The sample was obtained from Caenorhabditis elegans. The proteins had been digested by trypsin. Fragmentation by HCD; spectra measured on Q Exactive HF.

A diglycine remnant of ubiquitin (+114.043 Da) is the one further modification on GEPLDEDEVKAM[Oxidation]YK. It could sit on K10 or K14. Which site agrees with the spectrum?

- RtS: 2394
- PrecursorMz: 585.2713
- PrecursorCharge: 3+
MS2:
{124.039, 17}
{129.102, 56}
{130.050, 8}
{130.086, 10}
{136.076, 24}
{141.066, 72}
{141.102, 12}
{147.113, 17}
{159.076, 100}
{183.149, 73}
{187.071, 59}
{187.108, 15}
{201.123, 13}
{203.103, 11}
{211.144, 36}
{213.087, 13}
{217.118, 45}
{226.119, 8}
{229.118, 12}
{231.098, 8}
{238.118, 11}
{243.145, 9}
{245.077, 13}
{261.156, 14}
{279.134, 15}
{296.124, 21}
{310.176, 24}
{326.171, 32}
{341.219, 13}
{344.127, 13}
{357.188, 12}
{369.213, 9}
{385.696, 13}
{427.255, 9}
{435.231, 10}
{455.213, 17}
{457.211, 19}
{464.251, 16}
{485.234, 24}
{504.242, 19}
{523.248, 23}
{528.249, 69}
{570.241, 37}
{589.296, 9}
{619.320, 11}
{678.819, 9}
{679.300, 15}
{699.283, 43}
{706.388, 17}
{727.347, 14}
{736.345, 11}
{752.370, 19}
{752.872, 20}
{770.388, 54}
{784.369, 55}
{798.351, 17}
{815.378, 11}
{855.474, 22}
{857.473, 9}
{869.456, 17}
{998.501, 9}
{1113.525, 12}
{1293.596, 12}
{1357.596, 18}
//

The modification must be on K10, not on K14, to fit y2 at 310.176, y3 at 457.211 and y4 at 528.249. The peptide is GEPLDEDEVK[GG]AM[Oxidation]YK; the site is K10.

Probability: 99%
Ion assignments:
129.102	y1-H2O
130.086	y1-NH3
136.076	imm. Y
147.113	y1
159.076	a2
187.071	b2
310.176	y2
326.171	internal PLD
385.696	y5(2+)
435.231	y6(2+)
455.213	internal EPLD
457.211	y3
464.251	y4-CH4SO
523.248	y12(3+)
528.249	y4
570.241	internal PLDED
679.300	y10(2+)
699.283	internal PLDEDE
706.388	y5-CH4SO
752.370	y12-CH4SO(2+)
752.872	y12-CH4SO(2+) iso1
770.388	y5
784.369	y12(2+)
869.456	y6
998.501	y7
1113.525	y8
1293.596	y10-CH4SO
1357.596	y10